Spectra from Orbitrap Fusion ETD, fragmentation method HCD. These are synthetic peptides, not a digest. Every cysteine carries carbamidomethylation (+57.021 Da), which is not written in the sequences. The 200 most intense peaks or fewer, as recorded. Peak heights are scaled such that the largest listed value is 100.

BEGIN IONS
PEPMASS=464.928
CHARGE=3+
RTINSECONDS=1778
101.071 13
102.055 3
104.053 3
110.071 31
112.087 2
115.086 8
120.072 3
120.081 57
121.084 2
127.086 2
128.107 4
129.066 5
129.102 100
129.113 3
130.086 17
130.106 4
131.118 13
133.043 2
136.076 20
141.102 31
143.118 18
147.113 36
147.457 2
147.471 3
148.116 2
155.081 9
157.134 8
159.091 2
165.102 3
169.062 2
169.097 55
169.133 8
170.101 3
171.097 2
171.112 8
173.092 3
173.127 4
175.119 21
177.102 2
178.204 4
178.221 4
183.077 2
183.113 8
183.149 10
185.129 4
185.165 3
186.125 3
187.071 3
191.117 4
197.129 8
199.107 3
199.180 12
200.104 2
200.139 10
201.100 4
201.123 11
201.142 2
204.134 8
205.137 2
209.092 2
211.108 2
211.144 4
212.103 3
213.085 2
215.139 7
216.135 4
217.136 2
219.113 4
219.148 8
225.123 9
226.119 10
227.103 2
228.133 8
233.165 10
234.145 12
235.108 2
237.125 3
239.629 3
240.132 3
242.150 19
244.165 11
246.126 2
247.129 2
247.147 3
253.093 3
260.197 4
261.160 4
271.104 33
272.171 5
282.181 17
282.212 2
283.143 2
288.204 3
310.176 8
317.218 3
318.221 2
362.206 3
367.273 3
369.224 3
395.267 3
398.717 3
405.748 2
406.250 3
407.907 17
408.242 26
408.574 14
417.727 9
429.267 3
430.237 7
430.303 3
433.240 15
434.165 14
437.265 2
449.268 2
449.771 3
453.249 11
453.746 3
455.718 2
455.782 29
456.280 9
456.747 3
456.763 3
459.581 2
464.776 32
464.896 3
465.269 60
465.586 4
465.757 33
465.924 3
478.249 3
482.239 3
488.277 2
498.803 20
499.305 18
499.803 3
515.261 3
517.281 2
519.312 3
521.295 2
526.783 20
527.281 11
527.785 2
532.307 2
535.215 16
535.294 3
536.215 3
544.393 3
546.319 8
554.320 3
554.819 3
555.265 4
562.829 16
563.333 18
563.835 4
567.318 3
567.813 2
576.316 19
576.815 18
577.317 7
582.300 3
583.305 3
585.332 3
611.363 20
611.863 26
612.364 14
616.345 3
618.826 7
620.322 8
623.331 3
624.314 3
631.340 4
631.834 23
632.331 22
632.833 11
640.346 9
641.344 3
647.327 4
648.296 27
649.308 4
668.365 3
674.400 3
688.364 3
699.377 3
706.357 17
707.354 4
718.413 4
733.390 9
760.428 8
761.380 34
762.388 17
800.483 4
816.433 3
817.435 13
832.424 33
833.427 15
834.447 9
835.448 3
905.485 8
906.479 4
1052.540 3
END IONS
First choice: LQVFAKCLAQSK
Confidence: 0.99
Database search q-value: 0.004
Termini: one end was not made by the enzyme
Order taken from the database: none
Peak labels:
- 101.071: imm Q
- 120.081: imm F
- 121.084: imm F isotope
- 129.102: y1-H2O
- 130.086: y1-NH3
- 130.106: y1-H2O isotope
- 133.043: imm C(cam)
- 147.113: y1
- 148.116: y1 isotope
- 173.092: y3-NH3(2+)
- 216.135: y2-H2O
- 225.123: b2-NH3
- 234.145: y2
- 242.150: b2
- 362.206: y3
- 417.727: y7(2+)
- 433.240: y4
- 453.249: y8(2+)
- 453.746: y8(2+) isotope
- 526.783: y9(2+)
- 527.281: y9(2+) isotope
- 527.785: y9(2+) 2nd isotope
- 546.319: y5
- 567.318: y10-H2O(2+)
- 567.813: y10-H2O(2+) isotope
- 576.316: y10(2+)
- 576.815: y10(2+) isotope
- 577.317: y10(2+) 2nd isotope
- 631.340: y11-H2O(2+)
- 631.834: y11-NH3(2+)
- 632.331: y11-NH3(2+) isotope
- 632.833: y11-NH3(2+) 2nd isotope
- 640.346: y11(2+)
- 706.357: y6
- 707.354: y6 isotope
- 816.433: y7-H2O
- 817.435: y7-NH3
- 834.447: y7
- 835.448: y7 isotope
- 905.485: y8
- 906.479: y8 isotope